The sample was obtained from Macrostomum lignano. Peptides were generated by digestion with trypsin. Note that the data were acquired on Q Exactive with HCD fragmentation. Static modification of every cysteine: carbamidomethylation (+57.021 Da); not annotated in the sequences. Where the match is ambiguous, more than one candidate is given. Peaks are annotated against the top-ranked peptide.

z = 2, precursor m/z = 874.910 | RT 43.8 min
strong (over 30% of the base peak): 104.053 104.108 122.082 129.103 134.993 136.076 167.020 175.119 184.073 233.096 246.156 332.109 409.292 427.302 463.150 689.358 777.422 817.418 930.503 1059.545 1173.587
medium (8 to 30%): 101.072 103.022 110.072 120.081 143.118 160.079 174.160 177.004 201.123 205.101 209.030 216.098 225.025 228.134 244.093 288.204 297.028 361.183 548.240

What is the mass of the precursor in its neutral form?
The neutral mass is 1747.805 Da, from (m/z − 1.00728) × 2.

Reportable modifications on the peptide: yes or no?
None.

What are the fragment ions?
  101.072 Q immonium
  104.053 M immonium
  175.119 y1
  205.101 a2
  216.098 int(QS)
  228.134 int(IN)
  233.096 b2
  244.093 int(NE)
  246.156 y2
  332.109 int(TDD)
  361.183 y3
  463.150 b4
  689.358 y6
  817.418 y7
  930.503 y8
  1059.545 y9
  1173.587 y10

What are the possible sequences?
MTDDINEIQSQLDAR, near certain

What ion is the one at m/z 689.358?
That's y6 at m/z 689.358, in other words the last 6 residues (SQLDAR), charge 1+.

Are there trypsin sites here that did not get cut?
Missed cleavages: none.